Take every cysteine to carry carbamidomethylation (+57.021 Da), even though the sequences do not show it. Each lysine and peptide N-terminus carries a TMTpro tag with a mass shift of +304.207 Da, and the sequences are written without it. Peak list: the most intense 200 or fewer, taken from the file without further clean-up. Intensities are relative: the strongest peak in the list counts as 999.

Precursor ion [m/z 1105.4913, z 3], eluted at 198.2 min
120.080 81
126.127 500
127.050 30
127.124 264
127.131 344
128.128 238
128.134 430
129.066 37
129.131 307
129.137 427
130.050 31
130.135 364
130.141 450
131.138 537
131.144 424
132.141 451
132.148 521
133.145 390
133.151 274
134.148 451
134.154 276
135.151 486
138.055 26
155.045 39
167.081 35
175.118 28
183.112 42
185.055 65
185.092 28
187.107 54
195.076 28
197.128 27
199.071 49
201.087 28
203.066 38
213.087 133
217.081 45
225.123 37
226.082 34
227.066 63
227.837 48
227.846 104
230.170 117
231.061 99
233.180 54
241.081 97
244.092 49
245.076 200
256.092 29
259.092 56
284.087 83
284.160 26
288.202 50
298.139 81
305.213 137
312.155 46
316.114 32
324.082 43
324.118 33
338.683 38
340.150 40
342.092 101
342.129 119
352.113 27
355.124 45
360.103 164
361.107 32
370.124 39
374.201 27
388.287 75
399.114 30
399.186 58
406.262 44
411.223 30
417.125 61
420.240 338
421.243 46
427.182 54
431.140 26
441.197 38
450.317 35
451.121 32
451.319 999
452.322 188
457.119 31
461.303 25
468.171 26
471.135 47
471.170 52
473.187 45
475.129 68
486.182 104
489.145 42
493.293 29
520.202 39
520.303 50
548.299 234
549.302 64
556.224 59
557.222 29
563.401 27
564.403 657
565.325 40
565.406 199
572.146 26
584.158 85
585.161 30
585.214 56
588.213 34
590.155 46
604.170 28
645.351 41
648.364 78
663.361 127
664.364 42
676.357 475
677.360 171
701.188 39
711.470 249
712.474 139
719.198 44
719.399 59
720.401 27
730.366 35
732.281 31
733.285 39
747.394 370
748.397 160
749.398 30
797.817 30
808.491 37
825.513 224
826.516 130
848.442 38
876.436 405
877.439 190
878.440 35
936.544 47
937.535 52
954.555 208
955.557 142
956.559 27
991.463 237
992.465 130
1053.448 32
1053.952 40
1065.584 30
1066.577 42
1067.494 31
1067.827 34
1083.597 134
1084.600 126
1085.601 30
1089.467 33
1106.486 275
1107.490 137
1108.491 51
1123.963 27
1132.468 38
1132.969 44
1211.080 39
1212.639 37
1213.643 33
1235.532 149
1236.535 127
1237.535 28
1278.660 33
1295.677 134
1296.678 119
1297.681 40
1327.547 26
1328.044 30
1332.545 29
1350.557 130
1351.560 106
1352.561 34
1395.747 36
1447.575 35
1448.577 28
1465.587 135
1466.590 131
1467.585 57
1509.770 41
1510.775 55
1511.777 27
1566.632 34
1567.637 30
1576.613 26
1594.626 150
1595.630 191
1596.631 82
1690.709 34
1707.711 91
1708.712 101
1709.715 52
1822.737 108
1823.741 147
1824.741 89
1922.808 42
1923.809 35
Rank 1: DQQAEDDEDDELDVT(ph)EEENFLK
P(correct): 0.99
Modified residues: phosphorylation on T15 | Molecular formula: C123[13C]14H211N28[15N]4O60P | Precursor error: -0.3 ppm | Explained intensity: 81% | Bond coverage: 19 of 21 | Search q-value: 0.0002 | Protein's organism: Homo sapiens | Precursor neutral mass: 3313.452 Da
Annotated peaks: 451.319 = y1, 564.403 = y2, 131.138 = reporter ion, 132.148 = reporter ion, 126.127 = reporter ion, 135.151 = reporter ion, 676.357 = b3, 134.148 = reporter ion, 132.141 = reporter ion, 130.141 = reporter ion, 128.134 = reporter ion, 129.137 = reporter ion, 131.144 = reporter ion, 876.436 = b5, 133.145 = reporter ion, 747.394 = b4, 130.135 = reporter ion, 127.131 = reporter ion, 420.240 = b1, 129.131 = reporter ion, 134.154 = reporter ion, 133.151 = reporter ion, 127.124 = reporter ion, 711.470 = y3, 128.128 = reporter ion, 991.463 = b6, 548.299 = b2, 825.513 = y4, 954.555 = y5, 245.076 = internal-ED, 565.406 = y2 isotope, 1595.630 = b11 isotope, 877.439 = b5 isotope, 452.322 = y1 isotope, 677.360 = b3 isotope, 360.103 = internal-EDD, 748.397 = b4 isotope, 1594.626 = b11, 1235.532 = b8, 1823.741 = b13 isotope, 955.557 = y5 isotope, 712.474 = y3 isotope, 305.213 = tag ion, 1465.587 = b10, 1083.597 = y6, 1295.677 = y8-H3PO4, 1466.590 = b10 isotope, 1350.557 = b9, 826.516 = y4 isotope, 992.465 = b6 isotope, 1236.535 = b8 isotope, 1084.600 = y6 isotope, 1296.678 = y8-H3PO4 isotope, 1822.737 = b13, 1351.560 = b9 isotope, 342.092 = internal-EDD-H2O, 1708.712 = b12 isotope, 231.061 = internal-DD, 241.081 = internal-EE-H2O, 1707.711 = b12, 1824.741 = b13 2nd isotope, 1596.631 = b11 2nd isotope, 120.080 = imm(F), 648.364 = a3, 475.129 = internal-DDED, 549.302 = b2 isotope, 227.066 = internal-ED-H2O, 719.399 = a4, 1467.585 = b10 2nd isotope, 259.092 = internal-EE, 1510.775 = y10-H3PO4 isotope, 1709.715 = b12 2nd isotope, 937.535 = y5-NH3, 520.303 = a2, 244.092 = internal-EN, 936.544 = y5-H2O, 421.243 = b1 isotope, 473.187 = internal-DDEL, 217.081 = internal-ED-CO, 1066.577 = y6-NH3, 489.145 = internal-EDDE, 1509.770 = y10-H3PO4, 1297.681 = y8-H3PO4 2nd isotope, 520.202 = internal-EENF, 203.066 = internal-DD-CO, 848.442 = a5, 1212.639 = y7, 808.491 = y4-NH3, 1447.575 = b10-H2O, 730.366 = b4-NH3, 878.440 = b5 2nd isotope, 1566.632 = a11, 226.082 = internal-EN-H2O, 1352.561 = b9 2nd isotope, 1089.467 = b7-NH3, 1213.643 = y7 isotope, 361.107 = internal-EDD isotope, 316.114 = internal-AED, 1065.584 = y6-H2O, 749.398 = b4 2nd isotope, 1567.637 = a11 isotope, 1085.601 = y6 2nd isotope, 1332.545 = b9-H2O, 1237.535 = b8 2nd isotope, 1448.577 = b10-H2O isotope, 201.087 = internal-AE, 720.401 = a4 isotope, 956.559 = y5 2nd isotope, 1511.777 = y10-H3PO4 2nd isotope, 1576.613 = b11-H2O, 431.140 = internal-AEDD

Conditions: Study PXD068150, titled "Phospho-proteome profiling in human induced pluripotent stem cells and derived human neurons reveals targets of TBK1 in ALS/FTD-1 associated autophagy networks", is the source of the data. The analysed material came from Homo sapiens. Conditions of this sample: method: TMTpro 18-plex, Orbitrap HCD MS2. Protease used: trypsin. Fragmentation method: HCD.